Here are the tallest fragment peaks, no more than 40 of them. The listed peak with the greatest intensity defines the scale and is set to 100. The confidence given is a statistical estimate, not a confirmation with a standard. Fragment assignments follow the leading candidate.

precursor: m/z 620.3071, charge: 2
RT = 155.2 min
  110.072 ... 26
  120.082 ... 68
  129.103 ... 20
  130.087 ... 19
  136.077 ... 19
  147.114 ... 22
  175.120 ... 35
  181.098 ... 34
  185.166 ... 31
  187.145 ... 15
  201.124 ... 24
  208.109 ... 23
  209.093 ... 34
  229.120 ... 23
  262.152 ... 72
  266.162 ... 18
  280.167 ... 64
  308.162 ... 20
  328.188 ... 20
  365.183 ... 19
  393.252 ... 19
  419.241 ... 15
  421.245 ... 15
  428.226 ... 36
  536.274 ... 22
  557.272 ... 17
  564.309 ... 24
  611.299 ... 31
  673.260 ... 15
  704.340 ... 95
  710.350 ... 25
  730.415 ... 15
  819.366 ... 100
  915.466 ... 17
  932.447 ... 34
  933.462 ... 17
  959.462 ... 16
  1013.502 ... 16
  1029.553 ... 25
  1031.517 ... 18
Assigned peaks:
- y1 +K, 147.114
- y4 +SGH, 428.226
- y5 +E, 557.272
- y6 +F, 704.340
- y7 +D, 819.366
- y8 +L, 932.447
- y9 +V, 1031.517
- b2 +[Gln->pyro-Glu]-QP, 209.093
- b3 +V, 308.162
- b4 +L, 421.245
- b5 +D, 536.274
- y1-H2O, 129.103
- y1-NH3, 130.087
- y2-H2O, 266.162
- y9-H2O, 1013.502
- a2, 181.098
- a3, 280.167
- a4, 393.252
- prec-H2O++, 611.299
- int LD-CO, 201.124
- int LD, 229.120
- int VLD, 328.188
- imm H, 110.072
- imm F, 120.082
Ranked matches:
#1 [Gln->pyro-Glu]-QPVLDFESGHK - 99%
PTMs: cyclisation to pyroglutamate on the N-terminus
Chemical formula: C56H82N14O18
Theoretical neutral mass: 1238.5932 Da
Bond coverage: 7 of 10
Precursor neutral mass: 1238.600 Da
Order not fixed by the main ion series: Q1-P2, S8-H10

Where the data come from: Species of origin: Homo sapiens. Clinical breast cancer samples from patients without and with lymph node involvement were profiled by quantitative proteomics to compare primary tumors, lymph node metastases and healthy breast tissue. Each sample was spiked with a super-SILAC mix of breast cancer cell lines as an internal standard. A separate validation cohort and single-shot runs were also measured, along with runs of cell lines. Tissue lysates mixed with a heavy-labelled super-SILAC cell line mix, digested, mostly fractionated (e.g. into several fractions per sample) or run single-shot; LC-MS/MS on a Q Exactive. Sample conditions: material: cell line. Proteins were subjected to digestion with trypsin. Fragmentation type: HCD.